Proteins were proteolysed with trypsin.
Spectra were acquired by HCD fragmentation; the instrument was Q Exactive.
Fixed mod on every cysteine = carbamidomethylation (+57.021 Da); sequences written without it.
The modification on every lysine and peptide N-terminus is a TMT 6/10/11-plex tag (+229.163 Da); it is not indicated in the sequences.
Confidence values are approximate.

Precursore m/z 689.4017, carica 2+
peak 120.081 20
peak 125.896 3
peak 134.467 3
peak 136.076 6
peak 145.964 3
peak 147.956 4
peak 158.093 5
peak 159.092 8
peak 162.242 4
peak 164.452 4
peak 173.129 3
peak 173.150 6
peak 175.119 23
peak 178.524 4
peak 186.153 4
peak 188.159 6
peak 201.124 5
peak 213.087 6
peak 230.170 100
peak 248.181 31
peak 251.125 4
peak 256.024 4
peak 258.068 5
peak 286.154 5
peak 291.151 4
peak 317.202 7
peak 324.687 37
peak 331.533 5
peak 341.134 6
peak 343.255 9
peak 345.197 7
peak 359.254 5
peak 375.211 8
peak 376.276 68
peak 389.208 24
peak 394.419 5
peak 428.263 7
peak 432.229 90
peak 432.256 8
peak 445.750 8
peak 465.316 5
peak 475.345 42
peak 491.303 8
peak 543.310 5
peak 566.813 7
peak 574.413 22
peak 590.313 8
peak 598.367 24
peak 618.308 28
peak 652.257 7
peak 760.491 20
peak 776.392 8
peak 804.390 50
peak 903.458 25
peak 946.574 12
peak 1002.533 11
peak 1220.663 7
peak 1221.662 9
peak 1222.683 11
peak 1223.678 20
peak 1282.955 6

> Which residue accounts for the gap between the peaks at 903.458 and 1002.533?
Here the gap is 99.075, a match for valine (V) with its residue mass of 99.068.

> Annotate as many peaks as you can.
230.170: cleaved tag, 432.229: b2, 376.276: y1, 804.390: b4, 475.345: y2, 618.308: b3, 903.458: b5, 574.413: y3, 760.491: y4, 946.574: y5, 1002.533: b6, 590.313: a3, 776.392: a4, 159.092: Imm-W, 317.202: b1, 359.254: y1-NH3, 286.154: WV internal

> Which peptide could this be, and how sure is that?
#1 SDWWVVK | 0.99

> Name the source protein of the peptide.
Centromere protein C (CENPC, Q03188), residues 528 to 534.